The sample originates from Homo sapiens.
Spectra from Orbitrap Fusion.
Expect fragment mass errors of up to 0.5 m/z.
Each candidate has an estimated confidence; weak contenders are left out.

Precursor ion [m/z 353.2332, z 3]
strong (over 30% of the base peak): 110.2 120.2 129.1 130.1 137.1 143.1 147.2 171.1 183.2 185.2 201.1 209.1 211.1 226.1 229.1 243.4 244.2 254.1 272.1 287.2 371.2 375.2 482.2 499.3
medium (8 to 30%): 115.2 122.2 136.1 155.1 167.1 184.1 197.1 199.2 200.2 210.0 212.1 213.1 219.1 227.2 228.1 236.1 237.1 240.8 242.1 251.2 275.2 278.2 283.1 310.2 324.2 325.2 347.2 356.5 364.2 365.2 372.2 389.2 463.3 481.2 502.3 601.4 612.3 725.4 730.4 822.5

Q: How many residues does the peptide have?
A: Peptide length = 9 residues.

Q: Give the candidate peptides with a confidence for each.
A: VK[Label:13C(6)15N(2)]PLLQVSR[Label:13C(6)15N(4)]
Est. probability: 0.99
Other candidates: nothing close

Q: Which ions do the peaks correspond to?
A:
  185.2 y1
  272.1 y2
  371.2 y3
  499.3 y4
  612.3 y5
  725.4 y6
  822.5 y7
  236.1 b2
  219.1 b2-NH3
  167.1 y1-H2O or b3^2+
  372.2 y3 M+1

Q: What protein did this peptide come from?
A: Myosin-9 (MYH9, P35579), residues 834 to 842.

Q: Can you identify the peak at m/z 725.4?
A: m/z 725.4 is identified as y6, representing the last 6 residues (LLQVSR), charge 1+.

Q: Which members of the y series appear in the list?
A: y1, y2, y3, y4, y5, y6 and y7.

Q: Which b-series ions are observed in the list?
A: b2.